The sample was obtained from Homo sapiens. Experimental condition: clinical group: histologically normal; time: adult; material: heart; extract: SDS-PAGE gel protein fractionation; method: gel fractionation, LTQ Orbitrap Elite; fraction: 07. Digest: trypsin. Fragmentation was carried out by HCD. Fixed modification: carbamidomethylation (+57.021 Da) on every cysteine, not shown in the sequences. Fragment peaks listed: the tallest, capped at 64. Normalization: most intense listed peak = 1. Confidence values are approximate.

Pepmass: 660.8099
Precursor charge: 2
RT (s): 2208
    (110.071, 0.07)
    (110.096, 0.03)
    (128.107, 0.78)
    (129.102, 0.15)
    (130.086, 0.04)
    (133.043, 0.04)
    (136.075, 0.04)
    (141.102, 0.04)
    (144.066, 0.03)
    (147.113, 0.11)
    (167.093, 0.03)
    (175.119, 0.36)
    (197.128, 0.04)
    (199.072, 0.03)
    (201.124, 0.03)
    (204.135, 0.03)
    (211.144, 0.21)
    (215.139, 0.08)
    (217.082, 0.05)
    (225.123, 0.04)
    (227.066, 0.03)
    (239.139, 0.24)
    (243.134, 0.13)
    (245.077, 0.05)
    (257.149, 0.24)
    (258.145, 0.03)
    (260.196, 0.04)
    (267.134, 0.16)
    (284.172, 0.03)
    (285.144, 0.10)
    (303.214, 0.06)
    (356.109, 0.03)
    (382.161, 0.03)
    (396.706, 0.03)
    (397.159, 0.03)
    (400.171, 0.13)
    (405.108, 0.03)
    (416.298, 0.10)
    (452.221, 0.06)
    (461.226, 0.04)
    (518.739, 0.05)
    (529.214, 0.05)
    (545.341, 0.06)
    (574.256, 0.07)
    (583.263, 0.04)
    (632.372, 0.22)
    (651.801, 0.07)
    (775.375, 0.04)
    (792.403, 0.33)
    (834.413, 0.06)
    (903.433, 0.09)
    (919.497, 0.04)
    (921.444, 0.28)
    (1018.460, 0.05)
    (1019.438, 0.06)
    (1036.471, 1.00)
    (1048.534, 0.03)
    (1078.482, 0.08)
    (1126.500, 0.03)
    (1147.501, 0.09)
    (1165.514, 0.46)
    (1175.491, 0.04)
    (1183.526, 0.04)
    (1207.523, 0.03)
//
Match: (ac)-LEDECSELKR [0.99]
Modifications: acetylation on the N-terminus | Calculated monoisotopic mass: 1319.6027 Da | Matched intensity: 78% | Bond coverage: 9 of 9 | Taxon: Homo sapiens | Precursor neutral mass: 1319.605 Da | Order not shown by the fragments: none
Ion assignments: {"y8": 1036.471, "a1": 128.107, "y9": 1165.514, "y1": 175.119, "y6": 792.403, "y7": 921.444, "a2": 257.149, "y5": 632.372, "b2-H2O": 267.134, "int(EL)": 243.134, "b3": 400.171, "y3": 416.298, "b2": 285.144, "y7-H2O": 903.433, "y9-H2O": 1147.501, "int(EL-CO)": 215.139, "prec-H2O²⁺": 651.801, "y9-H2O²⁺": 574.256, "y7-H2O²⁺": 452.221, "y8-NH3": 1019.438, "y4": 545.341, "y2": 303.214, "y8-H2O": 1018.460, "y8²⁺": 518.739, "int(ED)": 245.077, "b4": 529.214, "int(SE)": 217.082, "imm(C(cam))": 133.043, "int(EL-H2O)": 225.123, "y7²⁺": 461.226, "y9²⁺": 583.263, "y6-NH3": 775.375, "y6²⁺": 396.706, "int(DEC)": 405.108, "int(ED-H2O)": 227.066, "int(SE-H2O)": 199.072, "b3-H2O": 382.161}